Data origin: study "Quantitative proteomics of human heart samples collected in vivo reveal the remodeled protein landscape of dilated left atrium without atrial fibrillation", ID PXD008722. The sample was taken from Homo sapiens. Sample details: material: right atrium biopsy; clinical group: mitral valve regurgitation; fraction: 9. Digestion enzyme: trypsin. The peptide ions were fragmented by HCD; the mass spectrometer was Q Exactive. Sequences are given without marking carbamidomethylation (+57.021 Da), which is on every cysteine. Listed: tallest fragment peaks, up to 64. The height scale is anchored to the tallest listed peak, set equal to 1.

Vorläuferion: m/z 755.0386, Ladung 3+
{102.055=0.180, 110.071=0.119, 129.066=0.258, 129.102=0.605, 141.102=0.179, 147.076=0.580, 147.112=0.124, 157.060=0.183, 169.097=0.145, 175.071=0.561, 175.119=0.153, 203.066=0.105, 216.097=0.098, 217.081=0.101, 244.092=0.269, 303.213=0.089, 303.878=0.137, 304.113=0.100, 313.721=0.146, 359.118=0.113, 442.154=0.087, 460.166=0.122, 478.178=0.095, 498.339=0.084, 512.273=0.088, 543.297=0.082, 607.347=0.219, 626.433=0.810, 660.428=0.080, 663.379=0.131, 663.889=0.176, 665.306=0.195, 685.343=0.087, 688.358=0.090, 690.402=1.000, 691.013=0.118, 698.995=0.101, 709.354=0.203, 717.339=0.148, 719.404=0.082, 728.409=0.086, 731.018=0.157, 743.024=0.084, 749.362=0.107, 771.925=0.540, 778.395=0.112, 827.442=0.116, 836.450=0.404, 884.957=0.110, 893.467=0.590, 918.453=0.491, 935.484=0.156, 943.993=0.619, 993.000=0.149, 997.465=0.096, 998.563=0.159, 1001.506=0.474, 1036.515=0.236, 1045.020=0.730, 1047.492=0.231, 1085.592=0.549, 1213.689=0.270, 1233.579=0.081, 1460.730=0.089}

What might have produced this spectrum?
1. SSSDTNESEIKSNEEPLLRK [confident]

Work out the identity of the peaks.
147.112 → y1
303.213 → y2
626.433 → y5
313.721 → y5++
998.563 → y8
1085.592 → y9
543.297 → y9++
1213.689 → y10
607.347 → y10++
663.889 → y11++
728.409 → y12++
771.925 → y13++
836.450 → y14++
893.467 → y15++
943.993 → y16++
1001.506 → y17++
1045.020 → y18++
175.071 → b2
478.178 → b5
129.102 → y1-H2O
719.404 → y12-H2O++
827.442 → y14-H2O++
884.957 → y15-NH3++
935.484 → y16-NH3++
993.000 → y17-NH3++
1036.515 → y18-NH3++
157.060 → b2-H2O
244.092 → b3-H2O
359.118 → b4-H2O
460.166 → b5-H2O
147.076 → a2
749.362 → prec-NH3+++
203.066 → SD internal
216.097 → TN internal
217.081 → DT internal
304.113 → SDT internal
102.055 → immonium E

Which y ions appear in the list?
y1, y2, y5, y8, y9, y10, y11, y12, y13, y14, y15, y16, y17 and y18.

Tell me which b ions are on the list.
b2 and b5.